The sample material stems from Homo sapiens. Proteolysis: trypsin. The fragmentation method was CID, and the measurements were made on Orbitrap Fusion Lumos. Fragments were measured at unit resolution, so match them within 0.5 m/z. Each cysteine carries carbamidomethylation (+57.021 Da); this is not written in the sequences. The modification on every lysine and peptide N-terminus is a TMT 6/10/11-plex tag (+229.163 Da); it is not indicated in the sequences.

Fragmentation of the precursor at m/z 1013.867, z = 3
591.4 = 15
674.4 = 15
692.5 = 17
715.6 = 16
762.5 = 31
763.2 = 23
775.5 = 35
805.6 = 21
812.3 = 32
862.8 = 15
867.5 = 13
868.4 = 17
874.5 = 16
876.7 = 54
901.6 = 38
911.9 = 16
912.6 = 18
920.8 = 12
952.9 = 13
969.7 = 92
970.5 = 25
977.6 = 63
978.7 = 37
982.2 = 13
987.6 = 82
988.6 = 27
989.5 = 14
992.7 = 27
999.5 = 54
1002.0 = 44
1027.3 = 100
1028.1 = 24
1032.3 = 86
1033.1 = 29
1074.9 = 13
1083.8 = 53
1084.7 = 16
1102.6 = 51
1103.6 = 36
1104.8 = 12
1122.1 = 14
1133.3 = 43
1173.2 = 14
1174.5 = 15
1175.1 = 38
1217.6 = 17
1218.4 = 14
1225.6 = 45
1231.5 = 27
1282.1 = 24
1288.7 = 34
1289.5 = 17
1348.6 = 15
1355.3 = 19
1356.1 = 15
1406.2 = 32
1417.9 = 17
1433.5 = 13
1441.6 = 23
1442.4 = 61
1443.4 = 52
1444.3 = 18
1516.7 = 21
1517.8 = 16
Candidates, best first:
* TFITIGDRNFEVEADDLVTISELGR, probability 99%
Chemical formula: C131[13C]4H216N33[15N]O45
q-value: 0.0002
Organism: Homo sapiens
Observed mass: 3038.579 Da
Order not fixed by the main ion series: F2-I3, G6-D7, R8-E11, T19-G24
Labelled peaks:
- b3, 591.4
- y6 or b4-H2O, 674.4
- b4, 692.5
- b11 2+, 762.5
- y7, 775.5
- b5, 805.6
- b12 2+, 812.3
- b13-H2O 2+, 867.5
- y8, 874.5
- b13 2+, 876.7
- b14 2+, 911.9
- b15 2+, 969.7
- b7, 977.6
- b7 iso1, 978.7
- y9, 987.6
- y9 iso1, 988.6
- b16 2+, 1027.3
- y18 2+, 1032.3
- b17 2+, 1083.8
- y10, 1102.6
- y10 iso1, 1103.6
- b18 2+, 1133.3
- y21 2+ or b19-H2O 2+, 1174.5
- y11, 1217.6
- y11 iso1, 1218.4
- y22 2+, 1225.6
- y12, 1288.7
- y12 iso1, 1289.5
- y24 2+, 1355.3
- y13, 1417.9
- b24 2+, 1433.5
- y14, 1516.7
- y14 iso1, 1517.8